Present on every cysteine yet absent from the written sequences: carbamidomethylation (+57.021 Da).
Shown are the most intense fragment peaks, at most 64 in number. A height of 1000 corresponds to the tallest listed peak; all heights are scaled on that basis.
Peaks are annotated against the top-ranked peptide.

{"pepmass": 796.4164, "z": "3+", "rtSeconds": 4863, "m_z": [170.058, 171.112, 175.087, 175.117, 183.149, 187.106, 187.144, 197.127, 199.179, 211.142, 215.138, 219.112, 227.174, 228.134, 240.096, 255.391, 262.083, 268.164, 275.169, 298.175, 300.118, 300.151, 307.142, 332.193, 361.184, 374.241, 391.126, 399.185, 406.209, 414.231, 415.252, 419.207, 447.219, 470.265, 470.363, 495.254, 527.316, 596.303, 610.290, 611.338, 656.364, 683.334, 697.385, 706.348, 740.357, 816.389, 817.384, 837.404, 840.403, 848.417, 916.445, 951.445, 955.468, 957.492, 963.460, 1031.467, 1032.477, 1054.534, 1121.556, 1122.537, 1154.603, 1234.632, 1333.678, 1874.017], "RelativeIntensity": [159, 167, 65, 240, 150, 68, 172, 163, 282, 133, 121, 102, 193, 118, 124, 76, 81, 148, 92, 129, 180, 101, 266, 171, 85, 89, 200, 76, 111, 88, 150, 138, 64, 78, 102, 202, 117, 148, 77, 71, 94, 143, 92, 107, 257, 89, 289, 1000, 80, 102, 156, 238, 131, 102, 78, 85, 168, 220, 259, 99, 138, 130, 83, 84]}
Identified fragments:
275.169 y3 +GAK
332.193 y4 +G
495.254 y5 +Y
596.303 y6 +T
683.334 y7 +S
740.357 y8 +G
837.404 y9 +P
419.207 y9(2+)
951.445 y10 +N
1121.556 y12 +GI
1234.632 y13 +I
215.138 b2 +LT
414.231 b5 +AAG
527.316 b6 +I
656.364 b7 +E
955.468 b10 +PSD
1054.534 b11 +V
197.127 b2-H2O
268.164 b3-H2O
187.144 a2
171.112 int. GI
228.134 int. IN
300.118 int. PSD
399.185 int. PSDV
611.338 int. PSDVVI
Top hit: LTAAGIEPSDVVIGINPGSTYGGAK
Certainty: 99%
Mods: none
Theoretical neutral mass: 2386.2380 Da
Mass error: -4.5 ppm
Share of listed intensity explained: 49%
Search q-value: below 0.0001
Protein's organism: Nitrospira moscoviensis

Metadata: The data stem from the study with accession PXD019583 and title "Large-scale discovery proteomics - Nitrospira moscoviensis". The analysed material came from Nitrospira moscoviensis. Recorded for this sample: run type: fraction series; strain: M-1; genome: NZ_CP011801.1; material: cells; medium: NOB mineral salts medium with nitrite; setting: membrane bioreactor, steady state; extract: soluble protein fraction, high pH reversed-phase fractionated; fraction: high pH fraction 6. Digestion was done with trypsin. The peptides were measured on Q Exactive.